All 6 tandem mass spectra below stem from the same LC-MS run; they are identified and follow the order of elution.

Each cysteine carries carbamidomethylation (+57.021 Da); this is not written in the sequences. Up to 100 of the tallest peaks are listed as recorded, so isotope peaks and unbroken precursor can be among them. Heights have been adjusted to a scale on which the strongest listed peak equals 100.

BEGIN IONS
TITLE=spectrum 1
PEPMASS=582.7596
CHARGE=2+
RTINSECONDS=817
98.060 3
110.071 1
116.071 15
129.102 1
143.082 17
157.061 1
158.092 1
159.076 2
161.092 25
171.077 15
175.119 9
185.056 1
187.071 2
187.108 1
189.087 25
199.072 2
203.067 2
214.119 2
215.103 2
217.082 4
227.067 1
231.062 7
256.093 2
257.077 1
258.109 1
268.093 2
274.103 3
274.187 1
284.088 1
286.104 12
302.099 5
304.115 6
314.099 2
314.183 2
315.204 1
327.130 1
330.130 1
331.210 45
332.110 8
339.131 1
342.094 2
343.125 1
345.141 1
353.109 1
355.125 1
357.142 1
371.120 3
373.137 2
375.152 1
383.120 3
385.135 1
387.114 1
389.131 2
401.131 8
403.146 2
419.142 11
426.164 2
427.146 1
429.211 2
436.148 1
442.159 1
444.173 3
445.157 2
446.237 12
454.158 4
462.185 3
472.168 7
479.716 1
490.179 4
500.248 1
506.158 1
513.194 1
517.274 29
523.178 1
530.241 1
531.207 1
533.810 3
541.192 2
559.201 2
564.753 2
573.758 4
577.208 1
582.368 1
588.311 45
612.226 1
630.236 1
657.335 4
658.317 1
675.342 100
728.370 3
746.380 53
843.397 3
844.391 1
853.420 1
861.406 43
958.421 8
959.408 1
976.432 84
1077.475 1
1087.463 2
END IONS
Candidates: {"STDDASAADGVR": "high, 99%"}
Modified residues: none
Peak identities: int AA at 143.08, y1-NH3 at 158.09, int AS at 159.08, a2 at 161.09, b2-H2O at 171.08, y1 at 175.12, int DA at 187.07, b2 at 189.09, int TD-H2O at 199.07, int DD-CO at 203.07, int TD at 217.08, int DD at 231.06, int DAS-H2O at 256.09, int AAD at 258.11, int DAS at 274.10, y2 at 274.19, b3-H2O at 286.10, int DDA at 302.10, b3 at 304.12, int TDD-H2O at 314.10, y3-NH3 at 314.18, y3 at 331.21, int TDD at 332.11, int DASA at 345.14, int DDAS at 389.13, b4-H2O at 401.13, int TDDA at 403.15, b4 at 419.14, y4-NH3 at 429.21, y4 at 446.24, a5 at 462.19, b5-H2O at 472.17, y10-H2O^2+ at 479.72, b5 at 490.18, y5-NH3 at 500.25, y5 at 517.27, y11-H2O^2+ at 530.24, b6-H2O at 559.20, prec-H2O^2+ at 573.76, b6 at 577.21, y6 at 588.31, b7-H2O at 630.24, y7-H2O at 657.34, y7-NH3 at 658.32, y7 at 675.34, y8-H2O at 728.37, y8 at 746.38, y9-H2O at 843.40, y9 at 861.41, y10-H2O at 958.42, y10-NH3 at 959.41, y10 at 976.43, y11 at 1077.48

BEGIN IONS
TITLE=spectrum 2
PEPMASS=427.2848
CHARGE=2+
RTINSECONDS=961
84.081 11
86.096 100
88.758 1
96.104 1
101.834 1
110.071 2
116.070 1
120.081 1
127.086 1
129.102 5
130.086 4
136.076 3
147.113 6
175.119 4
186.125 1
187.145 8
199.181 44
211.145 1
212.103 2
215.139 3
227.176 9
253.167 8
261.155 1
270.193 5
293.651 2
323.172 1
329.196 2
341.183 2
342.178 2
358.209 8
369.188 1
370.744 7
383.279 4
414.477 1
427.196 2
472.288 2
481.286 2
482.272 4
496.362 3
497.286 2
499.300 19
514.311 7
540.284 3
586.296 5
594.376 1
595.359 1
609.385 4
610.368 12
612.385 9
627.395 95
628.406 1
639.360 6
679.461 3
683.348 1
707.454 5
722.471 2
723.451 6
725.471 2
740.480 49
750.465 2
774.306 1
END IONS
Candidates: {"IILRPNK": "high, 99%"}
Modified residues: none
Peak identities: immonium K-NH3 at 84.08, immonium L/I at 86.10, y1-H2O at 129.10, y1-NH3 at 130.09, y1 at 147.11, a2 at 199.18, int PN at 212.10, b2 at 227.18, y2 at 261.16, int LR at 270.19, y3-NH3 at 341.18, y3 at 358.21, y6^2+ at 370.74, int ILR at 383.28, int LRPN at 481.29, b4 at 496.36, y4-NH3 at 497.29, y4 at 514.31, y5-NH3 at 610.37, y5 at 627.40, a6 at 679.46, b6 at 707.45, y6-NH3 at 723.45, y6 at 740.48

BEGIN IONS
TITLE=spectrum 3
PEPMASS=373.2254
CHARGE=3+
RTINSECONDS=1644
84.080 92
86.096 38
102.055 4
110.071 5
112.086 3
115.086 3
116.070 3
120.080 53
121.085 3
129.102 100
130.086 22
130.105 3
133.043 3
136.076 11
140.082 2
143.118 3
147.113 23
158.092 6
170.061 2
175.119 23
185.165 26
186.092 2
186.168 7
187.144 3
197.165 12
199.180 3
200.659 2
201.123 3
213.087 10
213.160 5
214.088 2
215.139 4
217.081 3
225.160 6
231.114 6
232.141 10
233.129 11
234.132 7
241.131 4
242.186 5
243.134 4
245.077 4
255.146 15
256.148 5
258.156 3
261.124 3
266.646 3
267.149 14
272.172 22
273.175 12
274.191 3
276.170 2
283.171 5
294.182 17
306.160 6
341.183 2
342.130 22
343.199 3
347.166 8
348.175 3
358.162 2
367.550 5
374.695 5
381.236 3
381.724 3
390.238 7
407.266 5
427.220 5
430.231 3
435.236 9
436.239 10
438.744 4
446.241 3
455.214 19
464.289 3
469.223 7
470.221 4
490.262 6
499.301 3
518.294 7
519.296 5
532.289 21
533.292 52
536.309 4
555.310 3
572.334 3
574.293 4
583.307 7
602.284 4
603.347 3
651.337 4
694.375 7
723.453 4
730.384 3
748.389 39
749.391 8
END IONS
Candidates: {"KIKPDELFK": "high, 99%"}
Modified residues: none
Peak identities: immonium K-NH3 at 84.08, immonium L/I at 86.10, immonium E at 102.06, immonium F at 120.08, immonium F M+1 at 121.09, y1-H2O at 129.10, y1-NH3 at 130.09, y1-H2O M+1 at 130.11, y1 at 147.11, b2-NH3 at 225.16, b2 at 242.19, y2-H2O at 276.17, b5-NH3^2+ at 283.17, y2 at 294.18, int KPD at 341.18, int PDE at 342.13, int DEL at 358.16, prec-NH3^3+ at 367.55, y3-NH3 at 390.24, y3 at 407.27, y7-NH3^2+ at 430.23, y7^2+ at 438.74, int PDEL at 455.21, y4-H2O at 518.29, y4-H2O M+1 at 519.30, y4 at 536.31, int PDELF at 602.28, y5 at 651.34, b6-NH3 at 694.38, y6-H2O at 730.38, y6 at 748.39, y6 M+1 at 749.39

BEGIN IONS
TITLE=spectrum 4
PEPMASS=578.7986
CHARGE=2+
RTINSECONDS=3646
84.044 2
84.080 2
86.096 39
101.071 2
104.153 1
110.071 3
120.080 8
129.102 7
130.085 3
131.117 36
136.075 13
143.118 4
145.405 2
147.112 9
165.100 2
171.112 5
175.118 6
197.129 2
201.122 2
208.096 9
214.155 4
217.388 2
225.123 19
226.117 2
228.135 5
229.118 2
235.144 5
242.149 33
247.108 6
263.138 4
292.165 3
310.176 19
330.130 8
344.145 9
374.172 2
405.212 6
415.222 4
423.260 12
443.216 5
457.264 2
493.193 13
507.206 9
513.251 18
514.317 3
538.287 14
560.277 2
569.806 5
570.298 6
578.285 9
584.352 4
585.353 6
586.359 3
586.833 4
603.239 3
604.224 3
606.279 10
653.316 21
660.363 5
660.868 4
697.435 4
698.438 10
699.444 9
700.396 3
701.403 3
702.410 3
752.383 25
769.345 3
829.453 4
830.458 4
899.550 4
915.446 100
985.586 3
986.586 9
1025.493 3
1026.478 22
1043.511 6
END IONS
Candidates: {"LQYVDDLYK": "high, 99%"}
Modified residues: none
Peak identities: immonium Q-NH3 at 84.04, immonium K-NH3 at 84.08, immonium L/I at 86.10, immonium Q at 101.07, y1-H2O at 129.10, y1-NH3 at 130.09, immonium Y at 136.08, y1 at 147.11, int DL-CO at 201.12, a2 at 214.16, b2-NH3 at 225.12, int DL at 229.12, int YV-CO at 235.14, b2 at 242.15, int YV at 263.14, y2-H2O at 292.17, y2 at 310.18, int VDD at 330.13, int DDL at 344.15, b3 at 405.21, y3 at 423.26, int VDDL at 443.22, int YVDD at 493.19, int DDLY at 507.21, y8-H2O^2+ at 513.25, y4 at 538.29, y5 at 653.32, y6 at 752.38, y7 at 915.45, y8-H2O at 1025.49, y8-NH3 at 1026.48, y8 at 1043.51

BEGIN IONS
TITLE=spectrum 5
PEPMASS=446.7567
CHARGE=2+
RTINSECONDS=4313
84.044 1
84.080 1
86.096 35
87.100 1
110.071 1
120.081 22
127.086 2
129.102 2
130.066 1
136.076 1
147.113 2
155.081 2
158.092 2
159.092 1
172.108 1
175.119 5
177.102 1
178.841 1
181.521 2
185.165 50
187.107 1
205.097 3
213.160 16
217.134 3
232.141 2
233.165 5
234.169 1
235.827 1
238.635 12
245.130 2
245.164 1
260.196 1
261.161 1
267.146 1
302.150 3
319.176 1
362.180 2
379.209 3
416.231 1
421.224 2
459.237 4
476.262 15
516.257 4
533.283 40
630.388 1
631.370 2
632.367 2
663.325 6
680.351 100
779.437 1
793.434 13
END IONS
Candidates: {"VLFGPFGR": "high, 99%"}
Modified residues: none
Peak identities: immonium L/I at 86.10, immonium L/I M+1 at 87.10, immonium F at 120.08, int GP-CO at 127.09, int GP at 155.08, y1-NH3 at 158.09, y1 at 175.12, int FG-CO at 177.10, a2 at 185.17, int FG at 205.10, b2 at 213.16, int PF-CO at 217.13, y2 at 232.14, int LF-CO at 233.17, int LF-CO M+1 at 234.17, y4^2+ at 238.64, int PF at 245.13, int LF at 261.16, y5^2+ at 267.15, int FGP at 302.15, y3-NH3 at 362.18, y3 at 379.21, y4-NH3 at 459.24, y4 at 476.26, y5-NH3 at 516.26, y5 at 533.28, y6-NH3 at 663.33, y6 at 680.35, y7 at 793.43

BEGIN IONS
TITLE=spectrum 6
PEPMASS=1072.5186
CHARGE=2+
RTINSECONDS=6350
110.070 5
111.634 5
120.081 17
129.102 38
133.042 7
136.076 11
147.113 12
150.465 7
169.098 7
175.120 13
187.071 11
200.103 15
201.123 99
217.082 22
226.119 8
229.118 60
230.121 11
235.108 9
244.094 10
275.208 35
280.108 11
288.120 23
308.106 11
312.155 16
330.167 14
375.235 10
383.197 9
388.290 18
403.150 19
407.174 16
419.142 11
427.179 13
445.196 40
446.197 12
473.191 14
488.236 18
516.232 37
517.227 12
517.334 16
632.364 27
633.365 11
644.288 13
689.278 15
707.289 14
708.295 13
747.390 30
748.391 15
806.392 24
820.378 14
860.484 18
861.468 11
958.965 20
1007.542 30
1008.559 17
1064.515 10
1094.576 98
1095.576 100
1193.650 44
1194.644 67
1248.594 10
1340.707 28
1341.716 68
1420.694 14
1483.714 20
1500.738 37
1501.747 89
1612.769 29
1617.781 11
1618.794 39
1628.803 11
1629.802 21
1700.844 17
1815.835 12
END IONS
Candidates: {"DITDAQCFVSFLDDEIKK": "high, 99%"}
Modified residues: only the fixed ones
Peak identities: immonium F at 120.08, y1-H2O at 129.10, immonium C(cam) at 133.04, y1 at 147.11, int DA at 187.07, int AQ at 200.10, a2 at 201.12, int TD at 217.08, b2 at 229.12, b2 M+1 at 230.12, int SF at 235.11, y2 at 275.21, int TDA at 288.12, int CF at 308.11, b3-H2O at 312.16, b3 at 330.17, y3 at 388.29, int CFV at 407.17, b4-H2O at 427.18, b4 at 445.20, b4 M+1 at 446.20, int LDDE at 473.19, a5 at 488.24, b5 at 516.23, y4 at 517.33, y5 at 632.36, y5 M+1 at 633.37, b6 at 644.29, y6 at 747.39, y6 M+1 at 748.39, y13-NH3^2+ at 806.39, y7 at 860.48, y8 at 1007.54, y9 at 1094.58, y9 M+1 at 1095.58, y10 at 1193.65, y11 at 1340.71, y12-NH3 at 1483.71, y12 at 1500.74, y13 at 1628.80

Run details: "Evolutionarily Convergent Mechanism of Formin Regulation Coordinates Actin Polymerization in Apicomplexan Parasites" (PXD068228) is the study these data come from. The sample derives from Toxoplasma gondii ME49. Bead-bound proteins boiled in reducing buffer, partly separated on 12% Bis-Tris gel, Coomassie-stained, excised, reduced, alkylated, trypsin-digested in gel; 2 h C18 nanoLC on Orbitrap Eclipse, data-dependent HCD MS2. The sample: strain: ME49; extract: in-gel tryptic digest. The protease used was trypsin. The mass spectrometer was Orbitrap Eclipse.